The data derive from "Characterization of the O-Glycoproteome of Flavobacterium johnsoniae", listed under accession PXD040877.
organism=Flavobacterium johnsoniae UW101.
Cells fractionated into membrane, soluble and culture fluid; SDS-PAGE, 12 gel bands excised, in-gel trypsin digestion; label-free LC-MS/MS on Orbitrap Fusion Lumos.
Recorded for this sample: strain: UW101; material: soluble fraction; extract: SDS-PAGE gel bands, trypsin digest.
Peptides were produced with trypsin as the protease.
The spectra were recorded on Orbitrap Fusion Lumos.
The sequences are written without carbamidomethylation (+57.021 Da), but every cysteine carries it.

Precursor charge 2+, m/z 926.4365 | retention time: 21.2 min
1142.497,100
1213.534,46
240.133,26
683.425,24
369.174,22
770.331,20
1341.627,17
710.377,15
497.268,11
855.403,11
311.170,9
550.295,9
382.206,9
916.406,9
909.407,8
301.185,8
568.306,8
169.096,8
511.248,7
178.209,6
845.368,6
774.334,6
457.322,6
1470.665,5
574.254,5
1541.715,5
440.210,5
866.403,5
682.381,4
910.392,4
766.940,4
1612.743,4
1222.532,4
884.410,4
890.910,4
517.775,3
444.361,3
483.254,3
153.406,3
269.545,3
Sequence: AAPAAEKAPEAAAETSN[-17.0265]GGR (0.65)
Measured neutral mass: 1850.858 Da
Ion assignments:
| m/z | ion |
|---|---|
| 1142.50 | y12 |
| 1213.53 | y13 |
| 240.13 | b3 |
| 369.17 | int(PAAE) |
| 1341.63 | y14 |
| 710.38 | b8 |
| 497.27 | int(PAAEK) |
| 855.40 | y18²⁺ |
| 311.17 | b4 |
| 382.21 | b5 |
| 916.41 | y10 |
| 568.31 | int(PAAEKA) |
| 169.10 | int(AP) |
| 511.25 | b6 |
| 845.37 | y9 |
| 774.33 | y8 |
| 1470.67 | y15 |
| 574.25 | y6 |
| 1541.72 | y16 |
| 440.21 | int(PEAAA) |
| 682.38 | a8 |
| 1612.74 | y17 |
| 483.25 | a6 |